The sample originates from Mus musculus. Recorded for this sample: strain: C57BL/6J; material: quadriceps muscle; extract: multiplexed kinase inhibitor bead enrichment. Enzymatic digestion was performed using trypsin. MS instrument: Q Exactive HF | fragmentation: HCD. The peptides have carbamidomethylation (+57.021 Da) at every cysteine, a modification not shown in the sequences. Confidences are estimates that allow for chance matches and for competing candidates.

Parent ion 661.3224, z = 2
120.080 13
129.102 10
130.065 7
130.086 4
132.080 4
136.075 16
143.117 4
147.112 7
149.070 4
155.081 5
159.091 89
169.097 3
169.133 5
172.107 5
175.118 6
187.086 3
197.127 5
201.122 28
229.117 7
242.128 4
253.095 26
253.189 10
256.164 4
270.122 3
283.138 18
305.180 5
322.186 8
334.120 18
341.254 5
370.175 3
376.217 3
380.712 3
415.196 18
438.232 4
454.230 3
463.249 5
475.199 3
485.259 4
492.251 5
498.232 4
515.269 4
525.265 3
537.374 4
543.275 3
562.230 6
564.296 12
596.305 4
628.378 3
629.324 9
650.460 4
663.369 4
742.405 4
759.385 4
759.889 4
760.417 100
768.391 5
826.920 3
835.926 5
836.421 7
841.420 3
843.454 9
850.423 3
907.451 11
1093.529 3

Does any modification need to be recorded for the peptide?
Yes. Modification entry: oxidation on M4.

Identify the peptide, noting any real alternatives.
DIWM(ox)PVTSASAK
Posterior probability: 99%

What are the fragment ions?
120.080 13 ?
129.102 10 y1-H2O
130.065 7 ?
130.086 4 y1-NH3
132.080 4 ?
136.075 16 ?
143.117 4 ?
147.112 7 y1
149.070 4 ?
155.081 5 ?
159.091 89 imm(W)
169.097 3 ?
169.133 5 int PV-CO
172.107 5 ?
175.118 6 ?
187.086 3 ?
197.127 5 int PV
201.122 28 a2
229.117 7 b2
242.128 4 ?
253.095 26 ?
253.189 10 ?
256.164 4 ?
270.122 3 ?
283.138 18 ?
305.180 5 y3
322.186 8 ?
334.120 18 int WM(ox)
341.254 5 ?
370.175 3 ?
376.217 3 y4
380.712 3 y8(2+)
415.196 18 b3
438.232 4 ?
454.230 3 y9(2+)
463.249 5 y5
475.199 3 ?
485.259 4 ?
492.251 5 ?
498.232 4 b4-CH4SO
515.269 4 ?
525.265 3 ?
537.374 4 ?
543.275 3 int PVTSAS
562.230 6 b4
564.296 12 y6
596.305 4 ?
628.378 3 ?
629.324 9 precursor-CH4SO(2+)
650.460 4 ?
663.369 4 y7
742.405 4 y8-H2O
759.385 4 ?
759.889 4 ?
760.417 100 y8
768.391 5 ?
826.920 3 ?
835.926 5 ?
836.421 7 ?
841.420 3 ?
843.454 9 y9-CH4SO
850.423 3 ?
907.451 11 y9
1093.529 3 y10

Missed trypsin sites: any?
No missed cleavages.